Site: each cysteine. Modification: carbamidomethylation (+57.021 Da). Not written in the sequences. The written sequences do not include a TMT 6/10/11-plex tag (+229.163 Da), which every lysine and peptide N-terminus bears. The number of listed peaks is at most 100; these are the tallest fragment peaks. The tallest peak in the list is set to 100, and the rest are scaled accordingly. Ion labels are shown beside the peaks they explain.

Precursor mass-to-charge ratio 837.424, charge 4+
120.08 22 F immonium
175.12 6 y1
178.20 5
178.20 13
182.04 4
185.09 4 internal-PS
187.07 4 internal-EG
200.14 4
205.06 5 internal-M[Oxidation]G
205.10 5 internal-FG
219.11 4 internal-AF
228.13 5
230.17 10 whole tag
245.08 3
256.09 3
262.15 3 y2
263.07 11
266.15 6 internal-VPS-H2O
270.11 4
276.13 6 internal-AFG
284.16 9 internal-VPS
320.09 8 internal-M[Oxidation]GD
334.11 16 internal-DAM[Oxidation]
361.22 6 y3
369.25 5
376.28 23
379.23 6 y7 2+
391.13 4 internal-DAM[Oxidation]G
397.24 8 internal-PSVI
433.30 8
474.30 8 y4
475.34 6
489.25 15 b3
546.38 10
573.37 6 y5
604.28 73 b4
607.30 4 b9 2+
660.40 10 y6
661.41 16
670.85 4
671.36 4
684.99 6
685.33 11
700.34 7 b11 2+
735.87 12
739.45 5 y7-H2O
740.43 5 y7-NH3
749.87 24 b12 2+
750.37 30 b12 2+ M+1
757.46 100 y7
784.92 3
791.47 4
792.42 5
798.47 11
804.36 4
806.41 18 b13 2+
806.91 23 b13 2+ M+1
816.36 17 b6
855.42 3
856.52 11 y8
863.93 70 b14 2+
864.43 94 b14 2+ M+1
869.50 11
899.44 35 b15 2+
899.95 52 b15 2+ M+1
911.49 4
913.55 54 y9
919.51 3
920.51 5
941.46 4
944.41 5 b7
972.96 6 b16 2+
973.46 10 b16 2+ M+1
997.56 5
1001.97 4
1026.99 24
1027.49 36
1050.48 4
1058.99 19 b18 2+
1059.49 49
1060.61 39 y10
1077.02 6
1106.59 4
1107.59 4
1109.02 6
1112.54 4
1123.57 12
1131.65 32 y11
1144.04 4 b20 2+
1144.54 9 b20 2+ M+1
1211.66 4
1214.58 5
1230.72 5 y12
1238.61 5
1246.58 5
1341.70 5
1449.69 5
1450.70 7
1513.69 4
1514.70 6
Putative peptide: GSDDPDQIREGVLDAM[Oxidation]GDVAFGVPSVIVSR
Reliability: confident, 99%
Mods: oxidation on M16
Backbone bonds with an ion: 23 of 29
Observed mass: 3345.667 Da

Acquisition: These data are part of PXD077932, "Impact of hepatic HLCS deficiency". The sample derives from Mus musculus. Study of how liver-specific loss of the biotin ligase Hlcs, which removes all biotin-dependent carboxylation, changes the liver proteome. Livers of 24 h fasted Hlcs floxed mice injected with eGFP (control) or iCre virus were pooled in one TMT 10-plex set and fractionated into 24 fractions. Experimental condition: run type: fraction series; material: liver; genotype: Hlcs floxed; time: 24 h fasted; tmt mix: eGFP-injected control and iCre-injected Hlcs liver knockout; fraction: 17. Proteolysis was carried out with trypsin. Note that the data were acquired on Orbitrap Fusion Lumos with HCD fragmentation.